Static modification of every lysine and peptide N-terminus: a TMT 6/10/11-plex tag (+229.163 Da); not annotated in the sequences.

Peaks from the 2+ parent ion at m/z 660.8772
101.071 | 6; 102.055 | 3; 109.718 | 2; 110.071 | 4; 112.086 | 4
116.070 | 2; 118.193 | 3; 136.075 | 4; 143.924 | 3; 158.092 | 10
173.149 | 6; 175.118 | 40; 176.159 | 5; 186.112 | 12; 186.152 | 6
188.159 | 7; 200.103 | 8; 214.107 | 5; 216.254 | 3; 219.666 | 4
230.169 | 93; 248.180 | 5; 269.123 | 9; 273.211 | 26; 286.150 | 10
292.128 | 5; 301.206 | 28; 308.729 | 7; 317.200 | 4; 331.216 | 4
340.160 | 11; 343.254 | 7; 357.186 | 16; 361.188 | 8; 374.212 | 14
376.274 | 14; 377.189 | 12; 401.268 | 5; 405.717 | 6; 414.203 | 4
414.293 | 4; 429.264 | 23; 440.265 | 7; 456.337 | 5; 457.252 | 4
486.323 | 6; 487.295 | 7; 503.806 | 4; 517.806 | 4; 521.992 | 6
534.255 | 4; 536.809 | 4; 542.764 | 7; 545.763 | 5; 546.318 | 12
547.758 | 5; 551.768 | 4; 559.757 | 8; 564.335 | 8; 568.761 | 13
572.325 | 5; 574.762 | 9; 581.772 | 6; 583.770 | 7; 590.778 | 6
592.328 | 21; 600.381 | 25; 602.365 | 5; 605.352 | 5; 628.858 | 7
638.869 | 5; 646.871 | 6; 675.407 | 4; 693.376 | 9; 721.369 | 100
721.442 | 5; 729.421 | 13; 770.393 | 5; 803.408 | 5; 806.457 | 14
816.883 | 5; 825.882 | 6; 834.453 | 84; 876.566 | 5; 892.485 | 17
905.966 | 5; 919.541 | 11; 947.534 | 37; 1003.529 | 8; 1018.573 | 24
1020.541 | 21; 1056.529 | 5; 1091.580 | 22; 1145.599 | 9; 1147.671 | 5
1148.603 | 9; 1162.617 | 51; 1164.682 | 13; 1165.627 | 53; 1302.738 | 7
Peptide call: AQYELIAQR (99%)
Mods: only the fixed ones | Formula: C56[13C]4H98N15[15N]O17 | Precursor error: -0.1 ppm | Matched intensity: 56% | Cleavages seen: 8 of 8 | Precursor neutral mass: 1319.740 Da | Order not shown by the fragments: none
Peak assignments:
- 175.12: y1
- 374.21: y3
- 487.30: y4
- 600.38: y5
- 729.42: y6
- 892.49: y7
- 1020.54: y8
- 301.21: b1
- 429.26: b2
- 592.33: b3
- 721.37: b4
- 834.45: b5
- 947.53: b6
- 1018.57: b7
- 158.09: y1-NH3
- 286.15: y2-NH3
- 357.19: y3-NH3
- 273.21: a1
- 401.27: a2
- 564.34: a3
- 693.38: a4
- 806.46: a5
- 919.54: a6
- 200.10: int AQ
- 292.13: int QY
- 534.26: int QYEL
- 101.07: imm Q
- 102.06: imm E
- 112.09: imm R-NH3
- 136.08: imm Y
- 230.17: cleaved tag

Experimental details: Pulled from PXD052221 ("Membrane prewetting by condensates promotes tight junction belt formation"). The sample is from Canis lupus familiaris. APEX2 biotin-phenol labelling, SP3 digestion with trypsin, TMT10plex labelling, high-pH fractionation into 6 fractions, nanoLC on Orbitrap Fusion Lumos, data-dependent acquisition. Conditions of this sample: strain: MDCK-II. Digestion enzyme: trypsin. Run on Orbitrap Fusion Lumos.